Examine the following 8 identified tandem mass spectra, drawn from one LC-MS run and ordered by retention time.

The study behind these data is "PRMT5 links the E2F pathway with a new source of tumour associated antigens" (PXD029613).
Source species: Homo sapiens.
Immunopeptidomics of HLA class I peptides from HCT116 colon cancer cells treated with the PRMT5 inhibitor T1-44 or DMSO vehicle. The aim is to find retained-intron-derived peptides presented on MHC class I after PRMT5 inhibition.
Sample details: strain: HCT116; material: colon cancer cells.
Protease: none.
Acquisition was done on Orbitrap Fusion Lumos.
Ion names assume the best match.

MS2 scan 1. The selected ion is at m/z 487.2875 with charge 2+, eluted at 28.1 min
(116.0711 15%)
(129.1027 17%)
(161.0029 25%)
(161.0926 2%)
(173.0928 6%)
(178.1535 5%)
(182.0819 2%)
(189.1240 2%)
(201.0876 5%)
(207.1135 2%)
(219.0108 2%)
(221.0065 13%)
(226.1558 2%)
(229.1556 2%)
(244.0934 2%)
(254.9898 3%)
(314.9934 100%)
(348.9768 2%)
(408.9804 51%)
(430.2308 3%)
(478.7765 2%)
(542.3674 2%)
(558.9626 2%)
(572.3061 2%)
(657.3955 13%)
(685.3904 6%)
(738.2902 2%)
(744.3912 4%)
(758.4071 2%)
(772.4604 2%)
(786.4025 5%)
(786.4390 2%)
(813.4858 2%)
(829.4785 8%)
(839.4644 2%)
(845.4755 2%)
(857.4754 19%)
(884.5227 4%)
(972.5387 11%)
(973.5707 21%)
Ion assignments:
y2 161.0926
y8 845.4755
b5 572.3061
b6 685.3904
b7 813.4858
b8 884.5227
a6 657.3955
precursor-17^2 478.7765
precursor 973.5707
Call: KEQVSIKAA - 0.90
PTMs: none | Mass error: +0.1 ppm | Intensity explained: 15%

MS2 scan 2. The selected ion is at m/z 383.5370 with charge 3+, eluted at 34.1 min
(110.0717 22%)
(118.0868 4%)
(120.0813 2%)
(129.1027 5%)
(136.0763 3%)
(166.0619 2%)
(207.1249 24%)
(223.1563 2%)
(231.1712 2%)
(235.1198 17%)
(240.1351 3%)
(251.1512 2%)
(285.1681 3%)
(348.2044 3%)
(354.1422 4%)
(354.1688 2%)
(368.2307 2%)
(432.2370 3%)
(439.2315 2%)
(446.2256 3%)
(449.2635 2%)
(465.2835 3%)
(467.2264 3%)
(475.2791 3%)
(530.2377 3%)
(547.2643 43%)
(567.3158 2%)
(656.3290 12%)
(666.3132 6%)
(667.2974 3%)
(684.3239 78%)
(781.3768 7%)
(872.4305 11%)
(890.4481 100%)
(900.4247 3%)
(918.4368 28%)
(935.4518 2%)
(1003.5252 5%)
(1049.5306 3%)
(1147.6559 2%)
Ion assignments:
y1 118.0868
y2 231.1712
y3 368.2307
y4 465.2835
b2 285.1681
b3 432.2370
b4 547.2643
b5 684.3239
b6 781.3768
b7 918.4368
b4-17 530.2377
b5-18 666.3132
b5-17 667.2974
b7-18 900.4247
a5 656.3290
internal HP-28 207.1249
internal HI-28 223.1563
internal HP 235.1198
internal HI 251.1512
internal PHI 348.2044
immonium H 110.0717
immonium F 120.0813
Call: RQFDHPHIV - 0.99
PTMs: none | Mass error: +0.4 ppm | Intensity explained: 64%

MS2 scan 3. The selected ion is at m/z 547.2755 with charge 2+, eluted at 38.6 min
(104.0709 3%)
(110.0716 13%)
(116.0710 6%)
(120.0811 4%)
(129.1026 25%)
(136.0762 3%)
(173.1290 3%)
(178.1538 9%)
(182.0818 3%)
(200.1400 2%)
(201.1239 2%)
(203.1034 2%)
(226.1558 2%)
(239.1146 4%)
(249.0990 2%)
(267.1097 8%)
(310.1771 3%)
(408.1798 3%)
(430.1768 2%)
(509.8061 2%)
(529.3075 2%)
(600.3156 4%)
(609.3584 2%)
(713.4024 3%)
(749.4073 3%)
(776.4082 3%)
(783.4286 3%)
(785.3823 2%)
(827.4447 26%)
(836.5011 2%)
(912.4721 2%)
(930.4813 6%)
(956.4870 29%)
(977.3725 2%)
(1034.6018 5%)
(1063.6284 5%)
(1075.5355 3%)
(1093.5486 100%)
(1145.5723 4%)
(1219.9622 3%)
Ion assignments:
y1 182.0818
y4 600.3156
y5 713.4024
y6 827.4447
y7 956.4870
b2 267.1097
b6 749.4073
b7 912.4721
b2-18 249.0990
a2 239.1146
precursor 1093.5486
immonium H 110.0716
immonium Y 136.0762
Call: HENIVRYY - 0.99
PTMs: none | Mass error: +1.1 ppm | Intensity explained: 64%

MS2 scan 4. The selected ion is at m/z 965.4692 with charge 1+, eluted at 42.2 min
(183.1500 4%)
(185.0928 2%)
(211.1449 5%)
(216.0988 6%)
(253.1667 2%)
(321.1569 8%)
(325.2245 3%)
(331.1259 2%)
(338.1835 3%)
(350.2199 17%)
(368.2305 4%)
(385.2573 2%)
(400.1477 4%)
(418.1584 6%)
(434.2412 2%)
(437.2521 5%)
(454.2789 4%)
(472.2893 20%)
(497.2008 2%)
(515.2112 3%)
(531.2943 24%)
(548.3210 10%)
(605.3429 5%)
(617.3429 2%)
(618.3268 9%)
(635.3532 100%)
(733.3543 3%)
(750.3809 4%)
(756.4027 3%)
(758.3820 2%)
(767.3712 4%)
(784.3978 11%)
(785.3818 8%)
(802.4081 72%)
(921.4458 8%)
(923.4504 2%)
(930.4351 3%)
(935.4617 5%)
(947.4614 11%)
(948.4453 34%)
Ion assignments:
y2 338.1835
y4 548.3210
y5 635.3532
y6 750.3809
b2 216.0988
b3 331.1259
b4 418.1584
b5 515.2112
b7 784.3978
y4-17 531.2943
y5-18 617.3429
y5-17 618.3268
y6-17 733.3543
b4-18 400.1477
b5-18 497.2008
b7-17 767.3712
a7 756.4027
precursor-18 947.4614
precursor-17 948.4453
internal PL-28 183.1500
internal SP 185.0928
internal PL 211.1449
internal SPLR 454.2789
Call: NTDSPLRY - 0.99
PTMs: none | Mass error: +0.5 ppm | Intensity explained: 60%

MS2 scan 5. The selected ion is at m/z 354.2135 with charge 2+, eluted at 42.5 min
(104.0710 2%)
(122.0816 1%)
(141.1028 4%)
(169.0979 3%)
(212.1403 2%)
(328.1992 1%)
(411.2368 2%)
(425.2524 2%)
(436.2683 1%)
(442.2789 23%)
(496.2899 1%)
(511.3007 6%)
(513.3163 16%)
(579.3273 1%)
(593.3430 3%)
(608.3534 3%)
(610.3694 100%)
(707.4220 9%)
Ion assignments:
y2 212.1403
y7 579.3273
b4 328.1992
b5 425.2524
b6 496.2899
b7 593.3430
b2-17 169.0979
precursor 707.4220
Call: KGAAPAPP-(amid) - 0.90
PTMs: amidation on the C-terminus | Mass error: -0.2 ppm | Intensity explained: 13%

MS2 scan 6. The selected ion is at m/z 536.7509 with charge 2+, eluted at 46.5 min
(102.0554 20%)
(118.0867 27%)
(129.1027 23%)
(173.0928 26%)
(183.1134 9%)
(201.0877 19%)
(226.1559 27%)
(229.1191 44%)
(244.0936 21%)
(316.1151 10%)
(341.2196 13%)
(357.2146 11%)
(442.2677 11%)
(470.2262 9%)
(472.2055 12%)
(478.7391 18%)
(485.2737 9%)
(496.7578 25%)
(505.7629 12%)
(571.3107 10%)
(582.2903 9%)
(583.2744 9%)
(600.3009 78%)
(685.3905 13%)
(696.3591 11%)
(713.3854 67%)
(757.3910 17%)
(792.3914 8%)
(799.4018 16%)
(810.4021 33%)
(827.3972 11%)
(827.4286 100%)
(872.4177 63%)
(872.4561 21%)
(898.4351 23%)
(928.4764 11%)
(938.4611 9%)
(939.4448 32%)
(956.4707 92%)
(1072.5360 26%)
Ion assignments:
y3 341.2196
y4 442.2677
y5 571.3107
y6 757.3910
y7 872.4177
b2 201.0877
b3 316.1151
y2-18 226.1559
a2 173.0928
immonium E 102.0554
Call: AEDWETPKP - 0.99
PTMs: none | Mass error: -0.0 ppm | Intensity explained: 21%

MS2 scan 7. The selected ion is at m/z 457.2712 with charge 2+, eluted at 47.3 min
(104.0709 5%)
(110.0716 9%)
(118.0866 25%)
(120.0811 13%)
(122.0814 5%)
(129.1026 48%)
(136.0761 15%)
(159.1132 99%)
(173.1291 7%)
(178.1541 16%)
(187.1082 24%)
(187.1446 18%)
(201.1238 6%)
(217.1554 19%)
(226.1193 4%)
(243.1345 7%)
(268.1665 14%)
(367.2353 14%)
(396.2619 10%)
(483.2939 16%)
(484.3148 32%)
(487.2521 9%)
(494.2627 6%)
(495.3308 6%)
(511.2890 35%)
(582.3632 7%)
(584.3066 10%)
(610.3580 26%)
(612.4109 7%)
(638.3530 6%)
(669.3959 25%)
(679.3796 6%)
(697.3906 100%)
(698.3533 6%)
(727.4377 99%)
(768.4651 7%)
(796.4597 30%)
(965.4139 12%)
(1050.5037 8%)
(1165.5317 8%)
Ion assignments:
y1 118.0866
y2 217.1554
y5 484.3148
y6 612.4109
y7 727.4377
b2 187.1082
b6 584.3066
b7 697.3906
b8 796.4597
b7-18 679.3796
a2 159.1132
a7 669.3959
a8 768.4651
internal PGI 268.1665
internal PGIV 367.2353
internal KPGI 396.2619
Call: SVDKPGIVV - 0.99
PTMs: none | Mass error: -0.2 ppm | Intensity explained: 64%

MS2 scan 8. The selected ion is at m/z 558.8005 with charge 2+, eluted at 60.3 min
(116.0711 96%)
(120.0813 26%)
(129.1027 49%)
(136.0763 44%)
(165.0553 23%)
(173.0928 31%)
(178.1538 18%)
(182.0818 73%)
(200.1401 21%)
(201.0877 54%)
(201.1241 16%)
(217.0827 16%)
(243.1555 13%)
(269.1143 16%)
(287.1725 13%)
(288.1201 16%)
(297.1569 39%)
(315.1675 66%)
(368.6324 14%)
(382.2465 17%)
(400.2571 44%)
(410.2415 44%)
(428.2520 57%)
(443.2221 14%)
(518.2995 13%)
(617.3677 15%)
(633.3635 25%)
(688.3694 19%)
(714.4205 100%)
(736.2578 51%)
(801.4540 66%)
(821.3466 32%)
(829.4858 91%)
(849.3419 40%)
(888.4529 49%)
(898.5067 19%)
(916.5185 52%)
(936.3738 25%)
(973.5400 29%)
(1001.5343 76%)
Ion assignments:
y1 116.0711
y5 633.3635
y7 829.4858
y8 916.5185
b2 201.0877
b3 288.1201
b8 888.4529
b9 1001.5343
y6-18 714.4205
y8-18 898.5067
a2 173.0928
a9 973.5400
internal ES 217.0827
internal FKEL 518.2995
immonium F 120.0813
Call: AESPVFKELP - 0.99
PTMs: none | Mass error: +0.2 ppm | Intensity explained: 46%